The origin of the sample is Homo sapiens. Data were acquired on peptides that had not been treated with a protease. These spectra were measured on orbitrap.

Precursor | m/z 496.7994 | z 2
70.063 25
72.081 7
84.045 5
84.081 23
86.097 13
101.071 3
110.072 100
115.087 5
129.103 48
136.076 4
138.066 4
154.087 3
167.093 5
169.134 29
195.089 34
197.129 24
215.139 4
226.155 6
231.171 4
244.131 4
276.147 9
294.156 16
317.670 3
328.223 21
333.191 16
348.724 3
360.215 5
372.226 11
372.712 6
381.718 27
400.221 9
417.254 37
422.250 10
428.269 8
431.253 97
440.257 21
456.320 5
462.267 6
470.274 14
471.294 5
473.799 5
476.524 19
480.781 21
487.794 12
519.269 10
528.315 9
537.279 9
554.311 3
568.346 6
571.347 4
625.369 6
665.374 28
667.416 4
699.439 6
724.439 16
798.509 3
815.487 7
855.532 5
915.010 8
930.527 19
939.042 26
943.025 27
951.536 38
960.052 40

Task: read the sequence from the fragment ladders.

At charge 2+, a precursor m/z of 496.7994 gives a neutral mass of 991.584 Da.

y ions: C-terminus first, starting mass water plus a proton (19.018):
y2 231.171: +212.153 = possibly L/I + V
y3 328.223: +97.052 = P
y4 456.320: +128.097 = K
y5 571.347: +115.027 = D
y6 699.439: +128.092 = K
y7 798.509: +99.070 = V
y8 855.532: +57.023 = G
Taking the last y ion from MH+ leaves 137.06 = H

b ions: N-terminus first, starting mass one proton (1.007):
b2 195.089: +194.082 = possibly G + H
b3 294.156: +99.067 = V
b4 422.250: +128.094 = K
b5 537.279: +115.029 = D
b6 665.374: +128.095 = K
Delta mass, final b ion to full peptide (MH+ minus water): 309.21 = a gap of unknown composition

Partial sequence: HGVKDKP[212.153].

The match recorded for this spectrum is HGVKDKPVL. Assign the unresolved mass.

212.153 = VL (calculated 212.152)
Peptide mass: 991.581 Da (calculated).

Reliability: secure
Annotated peaks: immonium V at 72.081, immonium K-NH3 at 84.081, immonium L/I at 86.097, immonium H at 110.072, a2 at 167.093, internal PV-CO at 169.134, b2 at 195.089, internal PV at 197.129, internal KP at 226.155, y2 at 231.171, internal KD at 244.131, b3-H2O at 276.147, b3 at 294.156, y3 at 328.223, b6^2 at 333.191, internal KDK at 372.226, b7-H2O^2 at 372.712, b7^2 at 381.718, internal GVKD at 400.221, b4 at 422.250, y8^2 at 428.269, b8^2 at 431.253, y4 at 456.320, internal VKDK at 471.294, prec-H2O^2 at 487.794, b5-H2O at 519.269, b5 at 537.279, y5 at 571.347, b6 at 665.374, y6 at 699.439, y7 at 798.509, y8 at 855.532